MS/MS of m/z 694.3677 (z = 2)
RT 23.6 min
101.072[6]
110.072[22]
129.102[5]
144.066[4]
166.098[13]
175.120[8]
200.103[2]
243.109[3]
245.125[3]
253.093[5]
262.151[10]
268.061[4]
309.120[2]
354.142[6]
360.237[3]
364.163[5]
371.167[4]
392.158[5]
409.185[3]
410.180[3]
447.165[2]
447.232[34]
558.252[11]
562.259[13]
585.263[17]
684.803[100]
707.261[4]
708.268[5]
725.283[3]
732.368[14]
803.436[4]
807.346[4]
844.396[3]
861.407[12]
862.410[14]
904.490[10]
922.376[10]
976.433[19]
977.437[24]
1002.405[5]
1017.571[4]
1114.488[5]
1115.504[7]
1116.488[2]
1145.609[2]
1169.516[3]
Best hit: QNQITITNDKGR
Certainty: good
Competing matches: none found
Mods: none; Theoretical neutral mass: 1386.7215 Da; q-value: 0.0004; Organism: Plasmodium falciparum; Order taken from the database: Q1-N2, I6-D9, K10-G11
Ions assigned:
ion	m/z
a1	101.07
y1	175.12
b2	243.11
b3-17	354.14
y3	360.24
b3	371.17
y7	803.44
y8	904.49
y9	1017.57
y10	1145.61

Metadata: Species sampled: Plasmodium falciparum 3D7. Formaldehyde cross-linked ring-stage parasites, nuclear chromatin sonicated, anti-HA immunoprecipitation of dCas9-3HA, on-bead trypsin/LysC digestion, C18 StageTip desalting; nanoLC-MS/MS data-dependent label-free on Q Exactive HF-X. The peptides come from proteins digested with trypsin. Instrument: Q Exactive HF-X, HCD.